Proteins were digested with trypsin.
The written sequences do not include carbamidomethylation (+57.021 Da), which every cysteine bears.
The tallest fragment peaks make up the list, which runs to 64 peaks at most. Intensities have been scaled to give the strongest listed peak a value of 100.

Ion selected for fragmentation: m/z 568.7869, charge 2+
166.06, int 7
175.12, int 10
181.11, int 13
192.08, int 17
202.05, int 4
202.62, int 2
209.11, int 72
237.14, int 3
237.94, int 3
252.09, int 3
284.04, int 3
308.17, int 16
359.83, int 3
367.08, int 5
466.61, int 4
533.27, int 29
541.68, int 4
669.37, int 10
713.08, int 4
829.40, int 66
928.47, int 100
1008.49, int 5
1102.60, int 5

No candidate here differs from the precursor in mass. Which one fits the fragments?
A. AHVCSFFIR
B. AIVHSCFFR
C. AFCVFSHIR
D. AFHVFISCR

Pick A, AHVCSFFIR. b and y ions that find a matching peak: 7 for A, 2 for B, 2 for C and 2 for D.

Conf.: almost certain, 99%
Peak identities:
* 928.47 = y(7)
* 209.11 = b(2)
* 829.40 = y(6)
* 533.27 = y(8)++
* 308.17 = b(3)
* 181.11 = a(2)
* 669.37 = y(5)
* 175.12 = y(1)
* 237.14 = int(HV)